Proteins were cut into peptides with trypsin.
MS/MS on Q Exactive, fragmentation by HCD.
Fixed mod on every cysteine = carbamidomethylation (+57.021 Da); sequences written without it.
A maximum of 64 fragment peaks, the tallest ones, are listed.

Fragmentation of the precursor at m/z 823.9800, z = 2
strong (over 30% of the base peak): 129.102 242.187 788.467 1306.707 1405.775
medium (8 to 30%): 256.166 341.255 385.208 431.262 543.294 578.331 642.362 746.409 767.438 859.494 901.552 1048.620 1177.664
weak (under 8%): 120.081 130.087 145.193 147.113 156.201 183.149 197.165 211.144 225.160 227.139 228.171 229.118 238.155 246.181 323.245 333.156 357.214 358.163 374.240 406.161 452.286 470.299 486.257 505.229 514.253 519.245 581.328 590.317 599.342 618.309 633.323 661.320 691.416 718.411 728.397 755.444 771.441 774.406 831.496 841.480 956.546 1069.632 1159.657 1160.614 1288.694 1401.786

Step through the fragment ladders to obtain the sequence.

For precursor m/z 823.9800 and charge 2+: neutral mass 1645.945 Da.

The y series goes from the C-terminus, and its starting value is water plus a proton (19.018):
y1 147.113: +128.095 = K
y2 246.181: +99.068 = V
y3 374.240: +128.059 = Q
y4 431.262: +57.022 = G
y5 578.331: +147.069 = F
y6 691.416: +113.085 = L/I
y7 788.467: +97.051 = P
y8 901.552: +113.085 = L/I
y9 1048.620: +147.068 = F
y10 1177.664: +129.044 = E
y11 1306.707: +129.043 = E
y12 1405.775: +99.068 = V
Remainder from the last y ion to MH+: 241.18 = possibly K + L/I

Here is the b series, read from the N-terminus and starting from a proton (1.007):
b2 242.187: +241.180 = possibly K + L/I
b3 341.255: +99.068 = V
b4 470.299: +129.044 = E
b5 599.342: +129.043 = E
b6 746.409: +147.067 = F
b7 859.494: +113.085 = L/I
b8 956.546: +97.052 = P
b9 1069.632: +113.086 = L/I
b ion 1401.786: +332.154 = unidentified residues
Remaining mass between the last b ion and MH+ - H2O: 227.16 = possibly A + R, or K + V

Reading, N- to C-terminus: [gap 241.180]VEEFLPLFGQVK (unresolved stretches are given as masses). L = Leu or Ile.

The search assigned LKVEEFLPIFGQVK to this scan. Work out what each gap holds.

241.180 Da is LK, whose residues add up to 241.179.
The whole peptide comes to 1645.944 Da, against 1645.945 measured.

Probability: 99%
Fragment matches: 129.10 y1-H2O, 788.47 y7, 1405.78 y12, 1306.71 y11, 242.19 b2, 1048.62 y9, 901.55 y8, 341.26 b3, 1177.66 y10, 578.33 y5, 431.26 y4, 859.49 b7, 767.44 y13^2+, 543.29 int PIFGQ, 746.41 b6, 642.36 int PIFGQV, 323.25 b3-H2O, 358.16 int VEE, 599.34 b5, 246.18 y2, 229.12 int VE, 147.11 y1, 1069.63 b9, 333.16 int FGQ, 470.30 b4, 1288.69 y11-H2O, 406.16 int EEF, 505.23 int VEEF, 183.15 int LP-CO, 120.08 F immonium, 357.21 y3-NH3, 831.50 a7, 225.16 b2-NH3, 519.25 int EEFL, 130.09 y1-NH3, 718.41 a6, 374.24 y3, 841.48 b7-H2O, 691.42 y6, 956.55 b8, 1401.79 b12, 228.17 y2-H2O, 211.14 int LP, 771.44 y7-NH3, 486.26 int KVEE, 1159.66 y10-H2O, 728.40 b6-H2O, 581.33 b5-H2O, 452.29 b4-H2O